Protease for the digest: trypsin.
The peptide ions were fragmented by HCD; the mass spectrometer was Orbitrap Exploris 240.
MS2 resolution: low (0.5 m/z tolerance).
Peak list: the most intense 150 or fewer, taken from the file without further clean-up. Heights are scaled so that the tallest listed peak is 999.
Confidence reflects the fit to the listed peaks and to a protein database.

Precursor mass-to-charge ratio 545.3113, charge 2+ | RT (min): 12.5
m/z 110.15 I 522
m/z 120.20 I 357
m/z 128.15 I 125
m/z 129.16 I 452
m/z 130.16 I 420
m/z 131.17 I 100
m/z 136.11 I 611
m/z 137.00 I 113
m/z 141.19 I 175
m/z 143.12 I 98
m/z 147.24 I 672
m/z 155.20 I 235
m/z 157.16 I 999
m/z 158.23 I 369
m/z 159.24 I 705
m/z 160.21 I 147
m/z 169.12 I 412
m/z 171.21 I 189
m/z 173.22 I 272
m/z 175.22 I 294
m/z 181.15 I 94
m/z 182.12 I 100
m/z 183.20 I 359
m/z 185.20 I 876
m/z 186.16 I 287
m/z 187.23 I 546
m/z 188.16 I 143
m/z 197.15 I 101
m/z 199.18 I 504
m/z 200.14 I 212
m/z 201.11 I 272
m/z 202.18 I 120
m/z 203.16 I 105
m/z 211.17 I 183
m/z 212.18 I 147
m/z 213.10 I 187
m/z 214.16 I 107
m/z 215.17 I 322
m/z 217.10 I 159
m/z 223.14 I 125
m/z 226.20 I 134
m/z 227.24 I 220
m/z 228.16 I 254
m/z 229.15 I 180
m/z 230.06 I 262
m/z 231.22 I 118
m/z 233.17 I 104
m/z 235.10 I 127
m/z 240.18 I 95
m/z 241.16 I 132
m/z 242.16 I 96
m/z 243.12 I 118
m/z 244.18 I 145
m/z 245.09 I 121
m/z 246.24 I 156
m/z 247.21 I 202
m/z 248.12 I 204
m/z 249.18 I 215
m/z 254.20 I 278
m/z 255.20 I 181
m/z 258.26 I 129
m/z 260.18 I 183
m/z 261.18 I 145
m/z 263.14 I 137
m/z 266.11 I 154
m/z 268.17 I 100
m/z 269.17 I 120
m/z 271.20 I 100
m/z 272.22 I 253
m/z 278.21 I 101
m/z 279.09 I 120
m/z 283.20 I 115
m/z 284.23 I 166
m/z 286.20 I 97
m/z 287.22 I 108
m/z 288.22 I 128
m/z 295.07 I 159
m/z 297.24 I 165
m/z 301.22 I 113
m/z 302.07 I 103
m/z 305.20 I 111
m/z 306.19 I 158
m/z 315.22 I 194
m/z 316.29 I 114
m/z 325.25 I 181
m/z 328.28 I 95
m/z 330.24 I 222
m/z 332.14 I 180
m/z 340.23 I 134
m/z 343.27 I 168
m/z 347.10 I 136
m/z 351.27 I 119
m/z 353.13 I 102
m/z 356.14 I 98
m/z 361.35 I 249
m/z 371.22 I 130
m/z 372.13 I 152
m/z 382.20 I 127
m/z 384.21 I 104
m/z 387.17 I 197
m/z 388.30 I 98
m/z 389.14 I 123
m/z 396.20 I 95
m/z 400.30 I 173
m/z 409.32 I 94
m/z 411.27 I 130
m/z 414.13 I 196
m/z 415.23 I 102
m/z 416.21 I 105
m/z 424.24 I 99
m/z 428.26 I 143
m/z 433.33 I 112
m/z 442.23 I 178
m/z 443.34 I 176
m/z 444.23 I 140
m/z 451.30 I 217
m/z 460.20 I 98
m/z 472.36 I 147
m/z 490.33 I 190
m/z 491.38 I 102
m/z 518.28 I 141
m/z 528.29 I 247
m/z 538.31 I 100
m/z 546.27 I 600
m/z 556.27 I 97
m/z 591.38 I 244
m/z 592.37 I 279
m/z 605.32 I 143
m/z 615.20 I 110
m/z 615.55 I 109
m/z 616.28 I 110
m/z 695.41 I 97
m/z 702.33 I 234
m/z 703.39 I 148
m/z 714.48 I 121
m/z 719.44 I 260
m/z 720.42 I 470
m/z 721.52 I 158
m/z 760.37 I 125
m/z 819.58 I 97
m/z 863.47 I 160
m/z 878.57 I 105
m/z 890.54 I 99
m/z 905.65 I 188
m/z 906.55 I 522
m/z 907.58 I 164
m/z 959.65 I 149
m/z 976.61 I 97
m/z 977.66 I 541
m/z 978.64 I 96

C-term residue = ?
It is lysine (K).

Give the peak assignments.
m/z 129.16: y1-H2O
m/z 147.24: y1
m/z 157.16: a2
m/z 185.20: b2
m/z 244.18: a3
m/z 254.20: b3-H2O
m/z 260.18: y2
m/z 272.22: b3
m/z 343.27: a4 or y3-H2O
m/z 353.13: b4-H2O
m/z 361.35: y3
m/z 371.22: b4
m/z 490.33: y4
m/z 591.38: y5
m/z 719.44: y6
m/z 976.61: y9

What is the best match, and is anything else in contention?
IASVQTETIK
Match probability: 99%
Other candidates: nothing close

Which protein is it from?
Uncharacterized protein DDB_G0283697 isoform X1 (551555, A0A7M7R803), residues 585 to 594.

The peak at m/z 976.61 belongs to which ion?
m/z 976.61 is y9: the last 9 residues (ASVQTETIK), charge 1+.

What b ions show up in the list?
b2, b3 and b4.

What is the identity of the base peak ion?
You are looking at a2 at m/z 157.16, which corresponds to the first 2 residues (IA), charge 1+, minus CO.